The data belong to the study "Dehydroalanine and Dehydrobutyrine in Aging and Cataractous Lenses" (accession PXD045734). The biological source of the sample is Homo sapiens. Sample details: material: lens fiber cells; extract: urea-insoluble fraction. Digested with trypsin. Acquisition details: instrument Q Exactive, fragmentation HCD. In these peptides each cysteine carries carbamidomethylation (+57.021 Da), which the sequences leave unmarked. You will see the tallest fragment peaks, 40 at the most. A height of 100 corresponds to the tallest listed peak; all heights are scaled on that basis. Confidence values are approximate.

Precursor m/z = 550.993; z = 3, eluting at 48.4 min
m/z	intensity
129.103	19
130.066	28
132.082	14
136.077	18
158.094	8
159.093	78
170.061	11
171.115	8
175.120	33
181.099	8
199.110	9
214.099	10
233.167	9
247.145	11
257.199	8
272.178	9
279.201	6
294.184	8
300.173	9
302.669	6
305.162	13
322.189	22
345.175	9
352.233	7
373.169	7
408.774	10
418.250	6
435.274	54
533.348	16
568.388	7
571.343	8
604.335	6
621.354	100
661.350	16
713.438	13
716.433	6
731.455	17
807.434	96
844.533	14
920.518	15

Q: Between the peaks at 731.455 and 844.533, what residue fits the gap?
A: The residue matching the gap of 113.078 is leucine or isoleucine (L/I), residue mass 113.084.

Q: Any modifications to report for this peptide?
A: No modifications to list.

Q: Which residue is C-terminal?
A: Arginine (R).

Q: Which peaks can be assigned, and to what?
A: 175.120 = y1 +R; 322.189 = y2 +F; 435.274 = y3 +L; 621.354 = y4 +W; 807.434 = y5 +W; 920.518 = y6 +I; 257.199 = b2 +KK; 129.103 = b2^2; 533.348 = b4 +IY; 731.455 = b6 +PT; 844.533 = b7 +I; 158.094 = y1-17; 305.162 = y2-17; 418.250 = y3-17; 302.669 = y4-17^2; 713.438 = b6-18; 171.115 = internal PT-28; 181.099 = internal PT-18; 199.110 = internal PT; 272.178 = internal IW-28; 300.173 = internal IW; 345.175 = internal WW-28; 373.169 = internal WW; 136.077 = Imm-Y; 159.093 = Imm-W

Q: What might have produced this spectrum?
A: {"KKIYPTIWWLFR": "99%"}